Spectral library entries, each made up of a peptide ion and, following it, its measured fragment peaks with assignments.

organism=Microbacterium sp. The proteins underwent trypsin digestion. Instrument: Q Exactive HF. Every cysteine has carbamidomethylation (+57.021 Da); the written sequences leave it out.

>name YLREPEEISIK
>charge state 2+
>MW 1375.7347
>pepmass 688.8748
M/Z,Int.,Annotation
102.0552,0.033,imm. E
129.1025,0.618,y1-H2O+
130.0863,0.641,y1-NH3+
136.0759,0.309,imm. Y
147.1128,1.000,y1+
173.1286,0.086,IS-CO internal
201.1246,0.028,IS internal
213.1282,0.045,
242.1869,0.083,y2-H2O+
245.0766,0.025,
249.1594,0.165,a2+
260.1965,0.337,y2+
314.1478,0.031,
329.2213,0.028,y3-H2O+
347.2290,0.410,y3+
356.1446,0.038,EPE internal
433.2562,0.095,b3+
460.3127,0.165,y4+
562.2969,0.102,b4+
574.3331,0.025,
702.3921,0.106,
754.3715,0.033,
760.3842,0.028,
788.3967,0.141,b6+
801.4587,0.134,
815.4515,0.050,y7+
889.4412,0.109,a7+
900.5279,0.033,
917.4363,0.764,b7+
944.4869,0.033,y8+
986.4561,0.040,
1002.5284,0.105,a8+
1030.5225,0.263,b8+
1089.5604,0.112,a9+
1099.5410,0.409,b9-H2O+
1100.5665,0.041,
1117.5530,0.596,b9+
1202.6354,0.322,a10+
1230.6406,0.286,b10+
Posterior probability: 99%

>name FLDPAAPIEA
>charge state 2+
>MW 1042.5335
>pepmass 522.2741
M/Z,Int.,Annotation
84.0450,0.237,imm. E-H2O
86.0970,0.397,imm. L/I
89.4705,0.012,
90.0555,0.348,y1+
102.0554,0.455,imm. E
120.0810,0.436,imm. F
141.1023,0.070,PA-CO internal
155.0818,0.067,
169.0972,0.224,PA internal
181.6598,0.013,
183.0771,0.020,
183.1495,0.526,PI-CO internal
186.1240,0.040,
191.1183,0.019,
201.0871,1.000,y2-H2O+
211.1443,0.371,PI internal
213.0889,0.018,DP internal
219.0957,0.128,y2+
233.1648,0.242,a2+
240.1341,0.326,PAA internal
243.1345,0.058,IE internal
245.1293,0.016,
261.1612,0.100,b2+
282.1826,0.015,API internal
284.1255,0.116,DPA internal
316.1677,0.013,
326.1732,0.015,LDP internal
332.1872,0.015,y3+
337.1872,0.052,PAAP internal
340.1865,0.218,PIE internal
355.1616,0.129,DPAA internal
358.2134,0.038,
359.2084,0.058,
376.1859,0.135,b3+
387.2021,0.073,
402.2022,0.024,
411.2231,0.024,y4-H2O+
422.2759,0.025,
423.2237,0.040,
429.2346,0.183,y4+
447.2245,0.025,
450.2713,0.063,PAAPI internal
468.2452,0.020,
473.2407,0.063,b4+
500.2818,0.042,
502.2304,0.053,
544.2786,0.075,b5+
570.2882,0.014,
586.3232,0.023,
615.3140,0.488,b6+
680.1674,0.013,
712.3677,0.076,b7+
825.4512,0.016,b8+
Posterior probability: 99%